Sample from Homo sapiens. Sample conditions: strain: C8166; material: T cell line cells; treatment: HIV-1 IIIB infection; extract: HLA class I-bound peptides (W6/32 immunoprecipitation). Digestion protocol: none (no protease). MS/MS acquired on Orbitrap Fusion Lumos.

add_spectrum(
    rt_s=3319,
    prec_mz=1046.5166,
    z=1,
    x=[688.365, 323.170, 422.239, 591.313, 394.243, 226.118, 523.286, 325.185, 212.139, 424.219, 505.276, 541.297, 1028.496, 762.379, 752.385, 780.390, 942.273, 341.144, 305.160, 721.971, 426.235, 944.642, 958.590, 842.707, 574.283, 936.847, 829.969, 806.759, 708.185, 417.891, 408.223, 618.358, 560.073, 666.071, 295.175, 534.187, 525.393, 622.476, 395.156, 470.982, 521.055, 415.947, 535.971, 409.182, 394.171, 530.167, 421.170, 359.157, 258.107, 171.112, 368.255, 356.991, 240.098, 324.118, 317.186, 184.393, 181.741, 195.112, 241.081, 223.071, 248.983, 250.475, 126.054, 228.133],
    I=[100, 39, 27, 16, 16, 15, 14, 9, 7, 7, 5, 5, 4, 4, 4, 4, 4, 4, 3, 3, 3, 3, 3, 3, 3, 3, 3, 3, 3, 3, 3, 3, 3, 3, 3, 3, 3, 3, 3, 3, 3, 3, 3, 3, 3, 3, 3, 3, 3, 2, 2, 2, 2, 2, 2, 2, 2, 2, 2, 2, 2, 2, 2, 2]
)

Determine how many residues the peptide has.
It has 9 residues.

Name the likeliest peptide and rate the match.
1. QETPPQVTF (fairly high)

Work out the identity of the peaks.
b(2) (258.107), internal-PPQ (323.170), internal-PQV (325.185), b(3) (359.157), internal-PPQV (422.239), internal-TPPQ (424.219), internal-PQVT (426.235), internal-PPQVT (523.286), y(5)-17 (574.283), y(5) (591.313), y(6) (688.365), b(7)-18 (762.379), b(7) (780.390), p-18 (1028.496)